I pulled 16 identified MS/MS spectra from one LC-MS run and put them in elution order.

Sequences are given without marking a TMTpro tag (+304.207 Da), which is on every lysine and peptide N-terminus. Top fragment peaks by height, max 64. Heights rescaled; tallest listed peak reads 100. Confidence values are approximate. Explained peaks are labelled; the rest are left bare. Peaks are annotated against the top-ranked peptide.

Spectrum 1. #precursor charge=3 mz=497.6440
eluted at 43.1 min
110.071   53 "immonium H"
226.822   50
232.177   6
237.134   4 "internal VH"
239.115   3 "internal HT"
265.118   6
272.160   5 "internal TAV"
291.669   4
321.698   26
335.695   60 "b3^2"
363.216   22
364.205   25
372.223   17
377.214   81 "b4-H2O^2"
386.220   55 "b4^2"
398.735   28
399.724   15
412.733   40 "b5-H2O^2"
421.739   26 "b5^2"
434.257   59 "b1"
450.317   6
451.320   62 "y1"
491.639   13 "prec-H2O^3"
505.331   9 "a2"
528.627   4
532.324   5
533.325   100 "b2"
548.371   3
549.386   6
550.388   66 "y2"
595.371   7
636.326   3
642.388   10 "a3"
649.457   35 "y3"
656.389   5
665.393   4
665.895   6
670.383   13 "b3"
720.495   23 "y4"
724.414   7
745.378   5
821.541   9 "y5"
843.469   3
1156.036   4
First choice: EVHTAVVK
Chance of being right: 99%
Error: -0.8 ppm
Explained intensity: 73%
Measured neutral mass: 1489.910 Da
Residues the ladder does not order: none

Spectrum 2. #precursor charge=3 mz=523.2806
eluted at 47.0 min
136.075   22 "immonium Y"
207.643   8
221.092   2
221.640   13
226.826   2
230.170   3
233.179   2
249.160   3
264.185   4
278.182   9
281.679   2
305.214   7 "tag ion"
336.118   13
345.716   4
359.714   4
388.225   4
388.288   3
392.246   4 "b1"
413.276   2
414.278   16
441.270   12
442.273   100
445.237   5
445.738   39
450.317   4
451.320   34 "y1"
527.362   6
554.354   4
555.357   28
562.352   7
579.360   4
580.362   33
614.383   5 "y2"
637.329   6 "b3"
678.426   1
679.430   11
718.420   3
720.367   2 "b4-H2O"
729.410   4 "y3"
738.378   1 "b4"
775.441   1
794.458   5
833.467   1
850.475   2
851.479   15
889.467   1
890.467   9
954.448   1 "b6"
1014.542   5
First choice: SMNTTDYK
Chance of being right: 99%
Error: -0.6 ppm
Explained intensity: 18%
Measured neutral mass: 1566.820 Da
Residues the ladder does not order: M2-N3
Probably mixed in: HIYGDVEK [z=3] - 555.357 [b2] | 580.362 [y2] | 679.430 [y3] | 718.420 [b3] | 775.441 [b4] | 794.458 [y4] | 851.479 [y5] | 890.467 [b5] | 1014.542 [y6]

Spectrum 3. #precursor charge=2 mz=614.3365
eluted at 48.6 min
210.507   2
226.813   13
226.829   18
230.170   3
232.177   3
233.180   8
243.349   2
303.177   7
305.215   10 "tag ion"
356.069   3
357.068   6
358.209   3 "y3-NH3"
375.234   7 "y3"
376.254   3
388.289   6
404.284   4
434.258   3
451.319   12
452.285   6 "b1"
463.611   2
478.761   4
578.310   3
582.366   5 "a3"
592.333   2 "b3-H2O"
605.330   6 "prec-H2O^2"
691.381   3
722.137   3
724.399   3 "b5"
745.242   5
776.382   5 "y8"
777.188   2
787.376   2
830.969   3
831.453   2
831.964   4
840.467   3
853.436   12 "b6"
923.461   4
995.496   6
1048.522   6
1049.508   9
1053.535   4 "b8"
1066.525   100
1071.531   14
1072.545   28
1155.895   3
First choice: FASGGELSR
Chance of being right: 90%
Error: +0.4 ppm
Explained intensity: 17%
Measured neutral mass: 1226.658 Da
Residues the ladder does not order: A2-G5, L7-S8

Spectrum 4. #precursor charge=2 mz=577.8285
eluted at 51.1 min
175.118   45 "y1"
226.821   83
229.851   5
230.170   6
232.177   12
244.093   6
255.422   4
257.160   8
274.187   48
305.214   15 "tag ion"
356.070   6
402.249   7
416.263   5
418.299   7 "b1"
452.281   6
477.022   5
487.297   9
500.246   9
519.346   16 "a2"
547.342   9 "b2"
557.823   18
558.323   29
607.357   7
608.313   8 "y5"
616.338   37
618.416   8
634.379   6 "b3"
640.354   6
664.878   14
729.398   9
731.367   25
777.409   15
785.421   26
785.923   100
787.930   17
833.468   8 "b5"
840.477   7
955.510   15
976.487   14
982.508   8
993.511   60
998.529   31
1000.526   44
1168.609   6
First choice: LESAQFR
Chance of being right: 90%
Error: +0.7 ppm
Explained intensity: 14%
Measured neutral mass: 1153.642 Da
Residues the ladder does not order: A4-Q5

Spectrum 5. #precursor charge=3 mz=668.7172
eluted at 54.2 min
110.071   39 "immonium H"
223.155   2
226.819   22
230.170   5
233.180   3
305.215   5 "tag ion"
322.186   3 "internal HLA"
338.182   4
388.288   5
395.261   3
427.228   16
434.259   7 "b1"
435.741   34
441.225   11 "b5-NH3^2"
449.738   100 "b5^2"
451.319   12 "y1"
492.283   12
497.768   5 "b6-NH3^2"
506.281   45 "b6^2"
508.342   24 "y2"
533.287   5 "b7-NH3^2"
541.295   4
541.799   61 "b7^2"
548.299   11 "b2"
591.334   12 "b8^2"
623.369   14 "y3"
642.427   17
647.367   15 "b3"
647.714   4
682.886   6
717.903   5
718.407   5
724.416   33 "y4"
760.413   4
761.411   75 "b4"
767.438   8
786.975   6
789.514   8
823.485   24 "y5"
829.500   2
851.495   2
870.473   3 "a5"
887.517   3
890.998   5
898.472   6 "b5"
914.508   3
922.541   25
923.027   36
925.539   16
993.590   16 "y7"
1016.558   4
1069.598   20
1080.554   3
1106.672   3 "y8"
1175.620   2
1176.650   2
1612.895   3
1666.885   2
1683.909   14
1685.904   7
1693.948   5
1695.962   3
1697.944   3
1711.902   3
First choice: ENVNHLAVVTDGK
Chance of being right: 99%
Error: +0.0 ppm
Explained intensity: 61%
Measured neutral mass: 2003.130 Da
Residues the ladder does not order: none

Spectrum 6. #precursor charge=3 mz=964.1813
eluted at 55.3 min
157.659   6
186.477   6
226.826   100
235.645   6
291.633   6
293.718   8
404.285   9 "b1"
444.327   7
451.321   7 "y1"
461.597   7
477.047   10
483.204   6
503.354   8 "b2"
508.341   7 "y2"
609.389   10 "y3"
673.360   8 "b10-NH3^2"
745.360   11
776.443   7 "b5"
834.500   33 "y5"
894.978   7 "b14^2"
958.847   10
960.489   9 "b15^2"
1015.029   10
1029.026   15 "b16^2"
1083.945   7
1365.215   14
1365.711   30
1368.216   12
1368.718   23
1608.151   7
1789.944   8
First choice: VVASDDRSDIQGLQMHPQTGK
Chance of being right: 90%
Error: -1.5 ppm
Explained intensity: 29%
Measured neutral mass: 2889.522 Da
Residues the ladder does not order: A3-D5, D6-Q14, P17-Q18

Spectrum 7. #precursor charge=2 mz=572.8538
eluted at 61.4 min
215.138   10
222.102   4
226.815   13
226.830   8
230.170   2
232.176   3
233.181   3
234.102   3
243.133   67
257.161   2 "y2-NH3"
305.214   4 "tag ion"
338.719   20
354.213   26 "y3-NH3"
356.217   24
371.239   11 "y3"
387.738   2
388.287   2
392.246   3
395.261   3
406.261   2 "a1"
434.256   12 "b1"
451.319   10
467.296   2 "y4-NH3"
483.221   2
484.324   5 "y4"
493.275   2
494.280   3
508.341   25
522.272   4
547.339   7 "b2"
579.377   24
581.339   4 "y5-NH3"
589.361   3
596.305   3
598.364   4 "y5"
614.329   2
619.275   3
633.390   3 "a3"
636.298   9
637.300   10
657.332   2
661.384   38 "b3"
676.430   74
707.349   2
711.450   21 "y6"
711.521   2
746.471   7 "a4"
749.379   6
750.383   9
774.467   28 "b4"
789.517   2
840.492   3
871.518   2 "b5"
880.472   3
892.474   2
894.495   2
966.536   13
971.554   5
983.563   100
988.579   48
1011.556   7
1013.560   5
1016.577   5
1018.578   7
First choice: ELNLPVR
Chance of being right: 99%
Error: -0.5 ppm
Explained intensity: 24%
Measured neutral mass: 1143.693 Da
Residues the ladder does not order: V6-R7

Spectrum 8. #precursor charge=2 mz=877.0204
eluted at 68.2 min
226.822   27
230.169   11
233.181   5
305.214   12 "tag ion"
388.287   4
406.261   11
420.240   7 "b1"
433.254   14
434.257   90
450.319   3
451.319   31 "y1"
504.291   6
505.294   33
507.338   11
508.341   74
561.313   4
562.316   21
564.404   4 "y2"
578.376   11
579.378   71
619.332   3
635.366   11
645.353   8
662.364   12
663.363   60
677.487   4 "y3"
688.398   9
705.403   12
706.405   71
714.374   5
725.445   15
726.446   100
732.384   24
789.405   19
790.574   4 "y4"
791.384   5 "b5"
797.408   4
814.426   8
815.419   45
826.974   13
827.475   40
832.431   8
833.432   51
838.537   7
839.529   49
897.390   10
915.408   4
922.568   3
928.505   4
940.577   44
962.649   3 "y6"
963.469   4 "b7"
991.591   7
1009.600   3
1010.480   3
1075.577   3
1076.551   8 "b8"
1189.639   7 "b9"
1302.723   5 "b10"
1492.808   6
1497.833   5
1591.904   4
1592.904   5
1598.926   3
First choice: DQGADTALLIK
Chance of being right: 90%
Error: -0.9 ppm
Explained intensity: 8%
Measured neutral mass: 1752.026 Da
Residues the ladder does not order: Q2-D5, T6-A7

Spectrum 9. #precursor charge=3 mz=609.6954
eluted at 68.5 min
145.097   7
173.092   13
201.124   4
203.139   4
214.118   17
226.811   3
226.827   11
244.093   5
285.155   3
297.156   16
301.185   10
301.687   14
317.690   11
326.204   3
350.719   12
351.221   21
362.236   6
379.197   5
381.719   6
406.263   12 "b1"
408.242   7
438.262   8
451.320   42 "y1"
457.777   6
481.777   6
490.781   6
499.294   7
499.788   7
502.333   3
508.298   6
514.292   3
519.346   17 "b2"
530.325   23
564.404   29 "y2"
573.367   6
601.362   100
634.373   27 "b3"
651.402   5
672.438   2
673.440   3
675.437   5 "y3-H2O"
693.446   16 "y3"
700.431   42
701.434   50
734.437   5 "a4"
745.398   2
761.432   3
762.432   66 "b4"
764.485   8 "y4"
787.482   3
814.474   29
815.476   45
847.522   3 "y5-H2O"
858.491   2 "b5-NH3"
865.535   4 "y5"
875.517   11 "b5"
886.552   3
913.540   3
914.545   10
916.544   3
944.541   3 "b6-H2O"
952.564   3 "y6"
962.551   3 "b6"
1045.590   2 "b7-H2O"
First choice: TIDQLSTAELK
Chance of being right: 99%
Error: -0.1 ppm
Explained intensity: 31%
Measured neutral mass: 1826.064 Da
Residues the ladder does not order: none

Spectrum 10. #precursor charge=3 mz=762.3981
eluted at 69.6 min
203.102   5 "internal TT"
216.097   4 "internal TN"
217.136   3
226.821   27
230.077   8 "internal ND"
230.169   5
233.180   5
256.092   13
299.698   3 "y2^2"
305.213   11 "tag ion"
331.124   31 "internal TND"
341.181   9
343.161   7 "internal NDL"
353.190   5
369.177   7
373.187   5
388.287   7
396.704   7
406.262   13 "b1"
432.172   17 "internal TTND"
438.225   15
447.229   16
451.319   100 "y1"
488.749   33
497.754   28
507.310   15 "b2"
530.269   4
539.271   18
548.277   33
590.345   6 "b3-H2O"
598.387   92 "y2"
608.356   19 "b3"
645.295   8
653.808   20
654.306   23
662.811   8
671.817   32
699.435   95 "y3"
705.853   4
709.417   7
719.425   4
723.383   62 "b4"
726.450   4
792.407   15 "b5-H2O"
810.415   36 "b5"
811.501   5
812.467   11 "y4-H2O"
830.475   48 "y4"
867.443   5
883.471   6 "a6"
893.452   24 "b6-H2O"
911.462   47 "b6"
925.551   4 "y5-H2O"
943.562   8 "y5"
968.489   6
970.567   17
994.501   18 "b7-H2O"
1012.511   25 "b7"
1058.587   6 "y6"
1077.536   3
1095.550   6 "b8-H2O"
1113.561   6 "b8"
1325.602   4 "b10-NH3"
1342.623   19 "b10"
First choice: TTTDSTTTNDLMTFK
Chance of being right: 99%
Error: -1.3 ppm
Explained intensity: 67%
Measured neutral mass: 2284.172 Da
Residues the ladder does not order: none

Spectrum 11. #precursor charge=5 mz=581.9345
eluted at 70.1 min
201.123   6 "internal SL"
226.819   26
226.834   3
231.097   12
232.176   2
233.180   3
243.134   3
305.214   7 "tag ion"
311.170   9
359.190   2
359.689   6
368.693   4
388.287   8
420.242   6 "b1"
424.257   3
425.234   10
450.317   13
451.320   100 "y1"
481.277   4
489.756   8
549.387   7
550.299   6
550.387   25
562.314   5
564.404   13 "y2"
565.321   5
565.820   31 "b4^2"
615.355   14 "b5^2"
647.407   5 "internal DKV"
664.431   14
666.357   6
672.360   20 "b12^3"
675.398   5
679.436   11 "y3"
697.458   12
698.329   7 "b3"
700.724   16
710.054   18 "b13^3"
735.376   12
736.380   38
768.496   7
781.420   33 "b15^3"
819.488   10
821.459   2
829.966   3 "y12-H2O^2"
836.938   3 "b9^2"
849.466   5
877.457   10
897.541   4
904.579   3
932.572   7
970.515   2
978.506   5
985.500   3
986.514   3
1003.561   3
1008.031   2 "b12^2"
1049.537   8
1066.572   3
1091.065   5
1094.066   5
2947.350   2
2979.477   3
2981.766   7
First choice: DYDKVQEADRVSLVDLK
Chance of being right: 99%
Error: -0.6 ppm
Explained intensity: 43%
Measured neutral mass: 2904.636 Da
Residues the ladder does not order: Y2-D3, Q6-D9, R10-S12
Probably mixed in: DTSQIEAFVK [z=3] - 550.387 [y2] | 697.458 [y3] | 736.380 [b4] | 768.496 [y4] | 849.466 [b5] | 897.541 [y5] | 978.506 [b6] | 1049.537 [b7]

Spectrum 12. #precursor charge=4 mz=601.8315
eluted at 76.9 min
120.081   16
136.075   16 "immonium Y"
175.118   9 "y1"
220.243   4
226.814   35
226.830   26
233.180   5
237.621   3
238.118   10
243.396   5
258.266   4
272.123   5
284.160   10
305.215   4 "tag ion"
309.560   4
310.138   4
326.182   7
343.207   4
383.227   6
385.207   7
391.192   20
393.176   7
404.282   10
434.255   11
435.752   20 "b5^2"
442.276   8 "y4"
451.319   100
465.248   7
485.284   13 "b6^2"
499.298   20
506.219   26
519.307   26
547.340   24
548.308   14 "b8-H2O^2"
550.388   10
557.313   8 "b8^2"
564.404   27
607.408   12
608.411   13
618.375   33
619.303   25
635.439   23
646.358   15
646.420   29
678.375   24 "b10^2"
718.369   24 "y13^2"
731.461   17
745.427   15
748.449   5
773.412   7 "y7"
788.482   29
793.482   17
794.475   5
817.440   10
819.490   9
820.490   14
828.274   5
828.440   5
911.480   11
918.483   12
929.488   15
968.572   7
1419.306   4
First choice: TVVHEVSGLELYTETGLPR
Chance of being right: 90%
Error: -0.1 ppm
Explained intensity: 16%
Measured neutral mass: 2403.297 Da
Residues the ladder does not order: T1-E5, S7-G8, L9-E10, L11-Y12, T13-T15, G16-P18

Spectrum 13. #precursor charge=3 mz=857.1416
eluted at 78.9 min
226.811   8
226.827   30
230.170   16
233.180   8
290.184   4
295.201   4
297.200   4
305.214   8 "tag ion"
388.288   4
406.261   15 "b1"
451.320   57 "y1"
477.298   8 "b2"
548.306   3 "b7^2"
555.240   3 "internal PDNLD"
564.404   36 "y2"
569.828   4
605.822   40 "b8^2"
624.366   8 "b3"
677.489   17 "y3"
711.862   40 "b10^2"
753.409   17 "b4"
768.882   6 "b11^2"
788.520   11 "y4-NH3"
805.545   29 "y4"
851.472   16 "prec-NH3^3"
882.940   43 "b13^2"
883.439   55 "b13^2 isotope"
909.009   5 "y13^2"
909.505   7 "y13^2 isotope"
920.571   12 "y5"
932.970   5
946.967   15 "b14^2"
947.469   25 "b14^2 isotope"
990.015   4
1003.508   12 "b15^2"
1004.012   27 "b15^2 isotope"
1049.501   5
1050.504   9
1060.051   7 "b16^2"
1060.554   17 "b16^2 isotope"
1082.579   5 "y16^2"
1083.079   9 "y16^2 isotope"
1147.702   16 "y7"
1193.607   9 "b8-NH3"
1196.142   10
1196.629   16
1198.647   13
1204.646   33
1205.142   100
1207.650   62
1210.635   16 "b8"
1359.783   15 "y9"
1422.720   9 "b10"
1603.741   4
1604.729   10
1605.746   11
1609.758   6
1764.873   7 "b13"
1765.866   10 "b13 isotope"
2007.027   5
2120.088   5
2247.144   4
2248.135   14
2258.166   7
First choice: TAFEVSRDPDNLDQLLK
Chance of being right: 99%
Error: -0.6 ppm
Explained intensity: 61%
Measured neutral mass: 2568.403 Da
Residues the ladder does not order: V5-R7, P9-D10

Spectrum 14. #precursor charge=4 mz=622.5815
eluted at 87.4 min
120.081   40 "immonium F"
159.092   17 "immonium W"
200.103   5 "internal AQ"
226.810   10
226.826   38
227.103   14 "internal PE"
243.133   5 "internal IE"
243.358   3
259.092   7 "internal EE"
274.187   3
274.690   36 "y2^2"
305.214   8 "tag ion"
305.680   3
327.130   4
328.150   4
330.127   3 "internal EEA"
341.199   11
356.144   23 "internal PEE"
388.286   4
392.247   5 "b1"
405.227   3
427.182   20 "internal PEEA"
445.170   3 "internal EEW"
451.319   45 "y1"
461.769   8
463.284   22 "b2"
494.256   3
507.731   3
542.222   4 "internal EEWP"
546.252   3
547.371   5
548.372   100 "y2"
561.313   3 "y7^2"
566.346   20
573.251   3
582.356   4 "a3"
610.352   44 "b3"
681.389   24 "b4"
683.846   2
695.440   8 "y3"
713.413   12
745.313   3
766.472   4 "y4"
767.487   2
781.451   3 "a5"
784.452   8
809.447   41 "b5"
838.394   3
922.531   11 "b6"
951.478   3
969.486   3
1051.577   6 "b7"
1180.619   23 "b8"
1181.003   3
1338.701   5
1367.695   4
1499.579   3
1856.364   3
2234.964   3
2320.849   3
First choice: SAFAQIEEWPEEAFPK
Chance of being right: 99%
Error: -0.4 ppm
Explained intensity: 74%
Measured neutral mass: 2486.297 Da
Residues the ladder does not order: P10-E12

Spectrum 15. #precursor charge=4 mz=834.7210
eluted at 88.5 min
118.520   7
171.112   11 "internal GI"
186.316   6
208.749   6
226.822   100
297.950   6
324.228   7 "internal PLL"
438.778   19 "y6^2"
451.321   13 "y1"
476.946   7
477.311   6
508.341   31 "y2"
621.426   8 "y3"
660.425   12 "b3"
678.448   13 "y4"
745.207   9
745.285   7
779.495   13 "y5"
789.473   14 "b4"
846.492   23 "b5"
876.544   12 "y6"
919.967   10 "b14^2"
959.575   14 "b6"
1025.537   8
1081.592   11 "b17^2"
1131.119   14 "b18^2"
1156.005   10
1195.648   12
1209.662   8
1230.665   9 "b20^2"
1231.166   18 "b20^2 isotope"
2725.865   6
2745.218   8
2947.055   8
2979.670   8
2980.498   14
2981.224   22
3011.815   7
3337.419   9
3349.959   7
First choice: ELIEGIEAQVADEHPLLVQAPTGLGK
Chance of being right: 99%
Error: -2.5 ppm
Explained intensity: 47%
Measured neutral mass: 3334.855 Da
Residues the ladder does not order: E1-I3, E7-H14, P15-L17, Q19-A20

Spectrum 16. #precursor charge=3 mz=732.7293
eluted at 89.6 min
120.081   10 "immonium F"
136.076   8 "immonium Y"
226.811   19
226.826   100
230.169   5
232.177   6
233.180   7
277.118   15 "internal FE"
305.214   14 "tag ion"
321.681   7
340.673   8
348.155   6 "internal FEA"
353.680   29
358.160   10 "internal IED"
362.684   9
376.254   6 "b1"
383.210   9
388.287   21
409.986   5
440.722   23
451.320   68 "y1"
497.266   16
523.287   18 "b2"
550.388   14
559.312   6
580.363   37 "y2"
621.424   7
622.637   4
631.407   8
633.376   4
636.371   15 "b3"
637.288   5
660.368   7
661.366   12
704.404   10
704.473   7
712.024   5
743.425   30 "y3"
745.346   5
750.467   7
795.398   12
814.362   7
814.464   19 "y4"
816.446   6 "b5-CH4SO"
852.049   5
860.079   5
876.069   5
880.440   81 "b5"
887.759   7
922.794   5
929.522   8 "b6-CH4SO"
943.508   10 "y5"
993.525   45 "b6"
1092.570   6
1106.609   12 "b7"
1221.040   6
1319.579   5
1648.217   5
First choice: AM[+15.9949]IEDLIFEAYEK
Chance of being right: 99%
Error: -0.9 ppm
Explained intensity: 49%
Measured neutral mass: 2195.166 Da
Residues the ladder does not order: E4-D5

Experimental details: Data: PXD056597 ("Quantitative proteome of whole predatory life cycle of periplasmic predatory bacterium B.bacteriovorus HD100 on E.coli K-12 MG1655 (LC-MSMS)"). Sample organism: Bdellovibrio bacteriovorus HD100. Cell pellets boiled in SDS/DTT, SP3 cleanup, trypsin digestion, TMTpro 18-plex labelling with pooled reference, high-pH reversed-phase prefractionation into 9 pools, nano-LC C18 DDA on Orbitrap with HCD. The digest was prepared with trypsin. These spectra were measured on Orbitrap Fusion Lumos.